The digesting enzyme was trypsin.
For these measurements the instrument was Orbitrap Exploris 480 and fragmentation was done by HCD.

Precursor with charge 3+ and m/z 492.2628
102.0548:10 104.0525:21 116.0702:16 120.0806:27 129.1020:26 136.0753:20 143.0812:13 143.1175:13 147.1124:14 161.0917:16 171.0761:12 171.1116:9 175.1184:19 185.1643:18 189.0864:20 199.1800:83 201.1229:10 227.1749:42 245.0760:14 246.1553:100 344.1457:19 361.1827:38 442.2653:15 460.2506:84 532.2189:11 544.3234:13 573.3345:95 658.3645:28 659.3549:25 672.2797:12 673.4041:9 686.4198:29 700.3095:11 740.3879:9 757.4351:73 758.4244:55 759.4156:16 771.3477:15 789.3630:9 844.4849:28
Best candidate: STVDEVSALLVDAR
Probability correct: 99%
Bond coverage: 9 of 13 | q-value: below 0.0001 | Observed mass: 1473.767 Da
Annotation: y2 = 246.1553, y5 = 573.3345, y4 = 460.2506, internal LL-CO = 199.1800, internal LL = 227.1749, y3 = 361.1827, y6 = 686.4198, y8 = 844.4849, b2 = 189.0864, y1 = 175.1184, internal VDE = 344.1457, a2 = 161.0917, b8-H2O = 771.3477, internal DE = 245.0760, b2-H2O = 171.0761, b7-H2O = 700.3095, b5 = 532.2189, imm(E) = 102.0548, internal TV = 201.1229, b8 = 789.3630